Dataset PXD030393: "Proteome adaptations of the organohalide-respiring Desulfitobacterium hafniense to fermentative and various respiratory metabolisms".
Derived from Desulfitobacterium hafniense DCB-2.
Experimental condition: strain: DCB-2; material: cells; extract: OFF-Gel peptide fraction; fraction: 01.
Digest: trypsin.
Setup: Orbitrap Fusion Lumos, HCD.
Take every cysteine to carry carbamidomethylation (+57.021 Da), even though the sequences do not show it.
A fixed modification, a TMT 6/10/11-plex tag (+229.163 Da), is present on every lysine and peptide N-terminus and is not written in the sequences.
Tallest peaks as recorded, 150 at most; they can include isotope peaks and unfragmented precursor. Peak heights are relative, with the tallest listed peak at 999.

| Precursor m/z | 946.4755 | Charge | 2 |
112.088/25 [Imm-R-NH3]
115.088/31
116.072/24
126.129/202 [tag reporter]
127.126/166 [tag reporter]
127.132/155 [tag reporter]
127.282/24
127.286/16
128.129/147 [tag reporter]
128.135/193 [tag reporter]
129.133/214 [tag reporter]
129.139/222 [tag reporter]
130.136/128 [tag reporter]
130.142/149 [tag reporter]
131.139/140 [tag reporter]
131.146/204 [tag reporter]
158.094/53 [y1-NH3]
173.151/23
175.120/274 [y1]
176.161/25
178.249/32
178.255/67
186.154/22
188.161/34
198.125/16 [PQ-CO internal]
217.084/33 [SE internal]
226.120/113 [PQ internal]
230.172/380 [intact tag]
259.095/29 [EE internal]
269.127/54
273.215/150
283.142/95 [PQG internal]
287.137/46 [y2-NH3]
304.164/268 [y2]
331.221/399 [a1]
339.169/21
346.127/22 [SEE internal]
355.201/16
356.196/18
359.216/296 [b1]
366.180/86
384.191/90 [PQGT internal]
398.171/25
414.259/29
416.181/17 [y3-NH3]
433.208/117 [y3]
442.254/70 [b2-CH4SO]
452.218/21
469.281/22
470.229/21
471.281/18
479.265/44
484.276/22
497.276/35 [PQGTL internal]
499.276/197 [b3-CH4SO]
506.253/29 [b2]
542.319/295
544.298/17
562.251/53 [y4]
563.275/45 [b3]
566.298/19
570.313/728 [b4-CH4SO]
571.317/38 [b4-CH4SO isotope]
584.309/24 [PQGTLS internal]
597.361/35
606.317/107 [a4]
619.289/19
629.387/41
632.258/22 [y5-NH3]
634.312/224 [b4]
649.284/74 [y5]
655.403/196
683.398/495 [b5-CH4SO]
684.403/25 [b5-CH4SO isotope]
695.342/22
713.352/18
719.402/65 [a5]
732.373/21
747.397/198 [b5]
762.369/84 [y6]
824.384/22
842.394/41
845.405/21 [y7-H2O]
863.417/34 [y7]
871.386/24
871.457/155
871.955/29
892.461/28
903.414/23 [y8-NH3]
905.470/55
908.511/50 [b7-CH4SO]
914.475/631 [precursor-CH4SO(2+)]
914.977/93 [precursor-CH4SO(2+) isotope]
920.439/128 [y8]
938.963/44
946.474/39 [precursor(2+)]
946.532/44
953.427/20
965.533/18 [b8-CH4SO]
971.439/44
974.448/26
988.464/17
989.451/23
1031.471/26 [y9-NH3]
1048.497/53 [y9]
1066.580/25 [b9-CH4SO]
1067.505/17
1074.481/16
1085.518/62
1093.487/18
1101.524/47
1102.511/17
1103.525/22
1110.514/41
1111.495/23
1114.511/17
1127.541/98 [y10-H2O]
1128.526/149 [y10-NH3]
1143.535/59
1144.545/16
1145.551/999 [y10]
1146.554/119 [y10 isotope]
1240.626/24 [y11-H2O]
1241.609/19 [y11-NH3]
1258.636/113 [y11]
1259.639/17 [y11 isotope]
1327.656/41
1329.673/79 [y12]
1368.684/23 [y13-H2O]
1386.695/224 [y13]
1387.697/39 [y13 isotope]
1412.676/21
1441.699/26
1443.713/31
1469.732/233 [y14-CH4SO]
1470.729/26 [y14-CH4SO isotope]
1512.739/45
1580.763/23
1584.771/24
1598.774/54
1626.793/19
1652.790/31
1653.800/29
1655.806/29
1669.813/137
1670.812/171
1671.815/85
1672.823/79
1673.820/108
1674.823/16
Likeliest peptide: EM[Oxidation]GAIPQGTLSEEER
Estimated probability: 99%
Mods: oxidation on M2; Formula: C75[13C]4H131N20[15N]O30S; Calculated monoisotopic mass: 1890.9196 Da; Error: +8.9 ppm; Matched intensity: 75%; Cleavages seen: 14 of 14; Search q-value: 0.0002; Protein's organism: Desulfitobacterium hafniense; Residues whose order the peaks leave open: none